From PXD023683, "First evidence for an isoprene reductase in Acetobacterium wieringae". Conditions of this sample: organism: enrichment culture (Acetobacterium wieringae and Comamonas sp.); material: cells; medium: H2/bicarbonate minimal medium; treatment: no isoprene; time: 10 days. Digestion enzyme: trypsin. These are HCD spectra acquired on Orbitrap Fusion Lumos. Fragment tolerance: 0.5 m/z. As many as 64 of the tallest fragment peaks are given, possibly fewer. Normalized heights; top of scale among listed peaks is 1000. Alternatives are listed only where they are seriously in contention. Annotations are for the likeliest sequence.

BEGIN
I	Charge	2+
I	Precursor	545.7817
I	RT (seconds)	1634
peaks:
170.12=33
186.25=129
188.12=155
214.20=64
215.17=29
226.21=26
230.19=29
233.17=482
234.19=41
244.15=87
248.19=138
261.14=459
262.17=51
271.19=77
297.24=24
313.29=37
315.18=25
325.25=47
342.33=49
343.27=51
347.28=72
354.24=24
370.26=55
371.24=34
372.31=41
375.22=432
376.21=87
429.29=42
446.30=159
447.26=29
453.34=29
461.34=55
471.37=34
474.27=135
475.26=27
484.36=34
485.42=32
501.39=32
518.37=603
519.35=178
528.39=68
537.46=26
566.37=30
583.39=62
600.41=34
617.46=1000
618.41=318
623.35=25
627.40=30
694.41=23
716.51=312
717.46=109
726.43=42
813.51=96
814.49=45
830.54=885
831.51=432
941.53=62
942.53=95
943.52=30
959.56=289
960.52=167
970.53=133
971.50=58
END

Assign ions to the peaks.
ion	m/z
y2	248.19
y4	461.34
y5	518.37
y6	617.46
y7	716.51
y8	830.54
y9	959.56
b2	261.14
b3	375.22
b4	474.27
y2-18	230.19
y5-17	501.39
y6-17	600.41
y8-17	813.51
y9-18	941.53
y9-17	942.53
b2-17	244.15
b7-18	726.43
a2	233.17
a4	446.30
b3 13C	376.21
b4 13C	475.26
y5 13C	519.35
y6 13C	618.41
y7 13C	717.46
y8-17 13C	814.49
y8 13C	831.51
y9-17 13C	943.52
y9 13C	960.52

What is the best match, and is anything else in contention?
MENVVGNVTK (high)

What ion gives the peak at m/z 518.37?
m/z 518.37 represents y5, namely the last 5 residues (GNVTK), charge 1+.

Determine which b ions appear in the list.
b2, b3 and b4.

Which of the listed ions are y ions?
y2, y4, y5, y6, y7, y8 and y9.

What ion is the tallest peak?
The signal at m/z 617.46 corresponds to y6, namely the last 6 residues (VGNVTK), charge 1+.